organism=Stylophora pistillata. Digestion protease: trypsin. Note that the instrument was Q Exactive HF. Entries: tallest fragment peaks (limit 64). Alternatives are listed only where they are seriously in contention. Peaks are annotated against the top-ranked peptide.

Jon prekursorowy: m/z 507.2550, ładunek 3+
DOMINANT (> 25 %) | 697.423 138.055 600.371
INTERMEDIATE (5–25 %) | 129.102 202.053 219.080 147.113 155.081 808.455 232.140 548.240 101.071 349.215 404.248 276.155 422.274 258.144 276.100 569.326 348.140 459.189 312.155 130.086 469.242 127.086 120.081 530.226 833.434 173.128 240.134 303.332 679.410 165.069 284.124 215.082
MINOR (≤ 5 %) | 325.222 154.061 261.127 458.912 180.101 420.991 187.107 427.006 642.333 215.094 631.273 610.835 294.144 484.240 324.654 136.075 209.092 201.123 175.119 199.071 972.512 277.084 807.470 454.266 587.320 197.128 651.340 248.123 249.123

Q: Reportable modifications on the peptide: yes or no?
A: Yes; oxidation on M2 and oxidation on M6.

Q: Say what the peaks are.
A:
y1 147.11
y2 276.16
y3 404.25
y5 600.37
y6 697.42
y6^2 349.22
y8 972.51
y11^2 651.34
b2 219.08
b5 548.24
y1-H2O 129.10
y1-NH3 130.09
y2-H2O 258.14
y6-H2O 679.41
y7-H2O 807.47
y7-NH3 808.46
y11-H2O^2 642.33
b2-CH4SO 155.08
b3-CH4SO 284.12
b5-CH4SO 484.24
b5-H2O 530.23
b6-CH4SO 631.27
internal SL-CO 173.13
internal PV 197.13
internal SL 201.12
internal LM[+15.9949] 261.13
internal M[+15.9949]Q 276.10
internal M[+15.9949]E 277.08
internal PVK 325.22
internal PPVK 422.27
internal PVKE 454.27
imm Q 101.07

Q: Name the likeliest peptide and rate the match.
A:
* AM[+15.9949]ESLM[+15.9949]QPPVKEK: 99%

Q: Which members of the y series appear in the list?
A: y1, y2, y3, y5, y6, y8 and y11.

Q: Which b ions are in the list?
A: b2 and b5.